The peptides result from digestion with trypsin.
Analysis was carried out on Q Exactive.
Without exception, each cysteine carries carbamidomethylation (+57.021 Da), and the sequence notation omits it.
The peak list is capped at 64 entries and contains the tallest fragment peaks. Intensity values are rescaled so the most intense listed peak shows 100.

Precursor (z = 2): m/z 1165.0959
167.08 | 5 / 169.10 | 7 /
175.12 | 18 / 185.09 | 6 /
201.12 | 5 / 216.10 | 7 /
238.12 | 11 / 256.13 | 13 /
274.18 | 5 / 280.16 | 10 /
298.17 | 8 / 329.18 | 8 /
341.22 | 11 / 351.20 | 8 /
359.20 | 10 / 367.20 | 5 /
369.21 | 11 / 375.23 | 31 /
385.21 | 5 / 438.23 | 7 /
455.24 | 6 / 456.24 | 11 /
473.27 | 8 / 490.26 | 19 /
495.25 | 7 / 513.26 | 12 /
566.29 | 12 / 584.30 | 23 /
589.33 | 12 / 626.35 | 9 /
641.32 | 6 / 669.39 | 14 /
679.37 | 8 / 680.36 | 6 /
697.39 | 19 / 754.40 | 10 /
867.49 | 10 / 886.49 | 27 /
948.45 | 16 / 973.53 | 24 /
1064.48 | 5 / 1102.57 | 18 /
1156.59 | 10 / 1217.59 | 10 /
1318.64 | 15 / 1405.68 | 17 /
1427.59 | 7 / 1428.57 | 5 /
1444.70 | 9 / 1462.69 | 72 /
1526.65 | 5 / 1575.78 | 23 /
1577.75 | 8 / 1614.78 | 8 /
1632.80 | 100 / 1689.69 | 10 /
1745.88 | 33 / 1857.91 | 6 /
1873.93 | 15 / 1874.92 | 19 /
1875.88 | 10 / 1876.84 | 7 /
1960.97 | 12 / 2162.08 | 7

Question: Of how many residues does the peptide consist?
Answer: Length: 23 residues.

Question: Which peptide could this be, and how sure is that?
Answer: APSLSQIGLGSTDESPSLVDTVR
Match probability: 99%

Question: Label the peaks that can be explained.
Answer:
175.12 → y1 +R
274.18 → y2 +V
375.23 → y3 +T
490.26 → y4 +D
589.33 → y5 +V
886.49 → y8 +PSL
973.53 → y9 +S
1102.57 → y10 +E
1217.59 → y11 +D
1318.64 → y12 +T
1405.68 → y13 +S
1462.69 → y14 +G
1575.78 → y15 +L
1632.80 → y16 +G
1745.88 → y17 +I
1873.93 → y18 +Q
1960.97 → y19 +S
169.10 → b2 +AP
256.13 → b3 +S
369.21 → b4 +L
456.24 → b5 +S
584.30 → b6 +Q
697.39 → b7 +I
754.40 → b8 +G
867.49 → b9 +L
1614.78 → y16-H2O
238.12 → b3-H2O
351.20 → b4-H2O
438.23 → b5-H2O
566.29 → b6-H2O
679.37 → b7-H2O
680.36 → b7-NH3
341.22 → a4
669.39 → a7
1156.59 → parent-NH3++
167.08 → internal-PS-H2O
185.09 → internal-PS
201.12 → internal-SL
216.10 → internal-SQ
280.16 → internal-PSL-H2O
298.17 → internal-PSL
329.18 → internal-LSQ
385.21 → internal-PSLS
513.26 → internal-PSLSQ
626.35 → internal-PSLSQI
1874.92 → y18 isotope

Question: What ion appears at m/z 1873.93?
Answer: m/z 1873.93 is labelled y18, which refers to the last 18 residues (QIGLGSTDESPSLVDTVR), charge 1+.

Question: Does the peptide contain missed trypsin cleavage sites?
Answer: No.